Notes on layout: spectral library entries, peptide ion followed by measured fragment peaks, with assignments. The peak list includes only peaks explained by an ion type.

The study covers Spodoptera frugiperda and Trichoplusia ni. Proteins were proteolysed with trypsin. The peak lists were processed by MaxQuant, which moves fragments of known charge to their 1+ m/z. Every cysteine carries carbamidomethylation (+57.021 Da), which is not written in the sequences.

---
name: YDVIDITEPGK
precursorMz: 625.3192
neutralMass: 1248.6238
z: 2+
x: [129.102,130.086,136.076,147.113,204.134,251.103,279.098,301.187,378.166,412.217,531.278,644.359,759.388,872.471]
i: [0.19,0.11,0.68,0.20,0.14,0.25,0.61,1.00,0.14,0.10,0.10,0.09,0.23,0.13]
annotation: ["y1-H2O","y1-NH3","imm Y","y1","y2","a2","b2","y3","b3","y4-H2O","y5","y6","y7","y8"]
P(correct): 0.99

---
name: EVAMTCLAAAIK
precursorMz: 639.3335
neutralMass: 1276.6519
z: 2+
x: [129.102,130.087,147.113,175.090,201.123,203.085,211.108,229.118,260.197,262.086,282.145,300.156,327.203,331.234,345.159,402.271,473.308,586.392,746.424,847.471,978.511,1049.548]
i: [0.21,0.18,0.30,0.13,1.00,0.07,0.12,0.29,0.12,0.07,0.24,0.16,0.07,0.13,0.08,0.16,0.17,0.12,0.19,0.33,0.10,0.15]
annotation: ["y1-H2O","y1-NH3","y1","int. AM-CO","a2","int. AM","b2-H2O","b2","y2","int. TC","b3-H2O","b3","int. LAAA","y3","int. CLA","y4","y5","y6","y7","y8","y9","y10"]
P(correct): 0.99

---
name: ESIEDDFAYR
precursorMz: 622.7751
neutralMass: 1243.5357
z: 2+
x: [120.081,136.076,158.092,173.129,175.119,189.087,199.071,201.124,215.139,217.082,243.134,312.156,321.156,338.182,378.130,392.193,409.220,556.288,671.315,786.341,897.372,915.382,1028.468,1115.499]
i: [0.35,0.23,0.11,0.30,0.58,0.20,0.39,0.08,0.17,0.25,0.14,0.15,0.20,0.22,0.07,0.07,0.31,0.92,0.59,0.82,0.35,1.00,0.24,0.07]
annotation: ["imm F","imm Y","y1-NH3","int. SI-CO","y1","a2","b2-H2O","int. SI","int. IE-CO","b2","int. IE","b3-H2O","y2-NH3","y2","int. DDF","y3-NH3","y3","y4","y5","y6","y7-H2O","y7","y8","y9"]
P(correct): 0.99

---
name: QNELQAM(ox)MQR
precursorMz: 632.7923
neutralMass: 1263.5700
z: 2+
x: [175.119,225.098,226.082,243.109,286.151,303.177,354.140,355.124,372.151,434.218,467.225,468.209,517.254,581.253,588.292,652.289,716.350,763.321,780.348,829.434,893.431,958.476,1022.474,1072.520]
i: [0.50,0.47,0.62,0.29,0.13,0.19,0.32,0.83,0.25,0.32,0.11,0.15,0.30,0.22,0.95,0.63,1.00,0.18,0.48,0.60,0.24,0.48,0.14,0.15]
annotation: ["y1","b2-H2O","b2-NH3","b2","y2-NH3","y2","b3-H2O","b3-NH3","b3","y3","b4-H2O","b4-NH3","y4-CH4SO","y4","y5-CH4SO","y5","y6-CH4SO","y6-NH3","y6","y7-CH4SO","y7","y8-CH4SO","y8","y9-CH4SO"]
P(correct): 0.95

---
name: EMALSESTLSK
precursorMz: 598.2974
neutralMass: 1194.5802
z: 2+
x: [129.102,130.086,147.113,233.095,234.145,261.090,272.161,314.118,347.228,535.309,664.350,751.382,864.468,935.504]
i: [0.83,0.34,0.65,1.00,0.59,0.66,0.30,0.38,0.29,0.41,0.34,0.94,0.35,0.44]
annotation: ["y1-H2O","y1-NH3","y1","a2","y2","b2","int. ALS","b3-H2O","y3","y5","y6","y7","y8","y9"]
P(correct): 0.99

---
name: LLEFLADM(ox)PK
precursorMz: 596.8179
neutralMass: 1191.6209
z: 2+
x: [120.081,129.102,130.087,147.113,199.181,215.139,226.155,227.176,233.165,243.134,244.166,249.124,261.158,277.119,300.158,327.202,356.218,372.191,390.203,391.201,442.229,506.229,513.267,577.266,626.351,690.350,773.419,837.417,902.461,966.460]
i: [0.31,0.12,0.06,0.11,1.00,0.10,0.08,0.45,0.07,0.14,0.33,0.10,0.07,0.09,0.07,0.17,0.09,0.08,0.07,0.15,0.09,0.11,0.20,0.25,0.19,0.16,0.23,0.14,0.28,0.13]
annotation: ["imm F","y1-H2O","y1-NH3","y1","a2","int. LE-CO","y2-H2O","b2","int. FL-CO","int. LE","y2","int. EF-CO","int. FL","int. EF","int. LAD","y3-CH4SO","b3","int. LEF-H2O","int. LEF","y3","y4-CH4SO","y4","y5-CH4SO","y5","y6-CH4SO","y6","y7-CH4SO","y7","y8-CH4SO","y8"]
P(correct): 0.99